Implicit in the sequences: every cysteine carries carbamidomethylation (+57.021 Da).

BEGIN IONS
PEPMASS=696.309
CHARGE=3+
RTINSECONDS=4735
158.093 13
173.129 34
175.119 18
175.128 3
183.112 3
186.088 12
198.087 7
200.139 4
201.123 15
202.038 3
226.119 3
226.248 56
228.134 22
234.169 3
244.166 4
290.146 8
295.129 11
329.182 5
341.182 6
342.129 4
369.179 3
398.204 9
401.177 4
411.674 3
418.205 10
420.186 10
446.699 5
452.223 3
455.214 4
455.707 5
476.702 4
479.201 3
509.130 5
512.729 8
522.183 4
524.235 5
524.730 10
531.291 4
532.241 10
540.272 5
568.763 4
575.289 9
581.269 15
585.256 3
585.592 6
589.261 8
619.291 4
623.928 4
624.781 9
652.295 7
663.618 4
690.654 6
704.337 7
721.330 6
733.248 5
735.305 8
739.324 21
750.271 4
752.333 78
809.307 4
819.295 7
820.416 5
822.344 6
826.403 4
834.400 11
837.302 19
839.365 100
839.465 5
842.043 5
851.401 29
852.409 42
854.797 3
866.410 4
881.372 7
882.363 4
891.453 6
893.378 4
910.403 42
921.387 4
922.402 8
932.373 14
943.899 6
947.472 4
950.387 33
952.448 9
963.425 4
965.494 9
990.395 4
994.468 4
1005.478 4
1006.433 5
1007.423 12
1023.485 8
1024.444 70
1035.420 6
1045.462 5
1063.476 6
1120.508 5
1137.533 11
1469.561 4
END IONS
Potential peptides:
#1 SIQS[Phospho]PDEIINASGNYQDR | near certain, 99%
Modifications: phosphorylation on S4
Theoretical neutral mass: 2085.9004 Da
Intensity explained: 66%
Bonds covered: 12 of 17
Residues the ladder does not order: S1-I2, S4-E7, G13-N14
Fragment assignments: [(158.093, "y1-NH3"), (173.129, "a2"), (175.119, "y1"), (183.112, "b2-H2O"), (186.088, "int NA"), (200.139, "int IN-CO"), (201.123, "b2"), (228.134, "int IN"), (290.146, "y2"), (329.182, "b3"), (342.129, "int PDE"), (398.204, "b4-H3PO4"), (401.177, "y3-NH3"), (411.674, "y7-NH3²⁺"), (418.205, "y3"), (420.186, "y7²⁺"), (446.699, "y8-H2O²⁺"), (455.214, "int PDEI"), (455.707, "y8²⁺"), (509.130, "int S[Phospho]PDE"), (512.729, "y9²⁺"), (581.269, "y4"), (735.305, "y6-NH3"), (739.324, "b7-H3PO4"), (752.333, "y6"), (809.307, "a7"), (819.295, "b7-H2O"), (822.344, "y7-NH3"), (837.302, "b7"), (839.365, "y7"), (852.409, "b8-H3PO4"), (893.378, "y8-NH3"), (910.403, "y8"), (932.373, "b8-H2O"), (943.899, "y16²⁺"), (950.387, "b8"), (965.494, "b9-H3PO4"), (1006.433, "y9-H2O"), (1007.423, "y9-NH3"), (1024.444, "y9"), (1045.462, "b9-H2O"), (1063.476, "b9"), (1120.508, "y10-NH3"), (1137.533, "y10")]

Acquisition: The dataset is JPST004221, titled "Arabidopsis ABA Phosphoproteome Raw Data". The sample derives from Arabidopsis thaliana. The sample: strain: Col-0; genotype: wild type; material: root; treatment: abscisic acid (ABA); dose: 50 µM; time: 0 min; extract: phosphopeptide enrichment (HAMMOC). The peptides come from proteins digested with trypsin. Acquired on Q Exactive with HCD.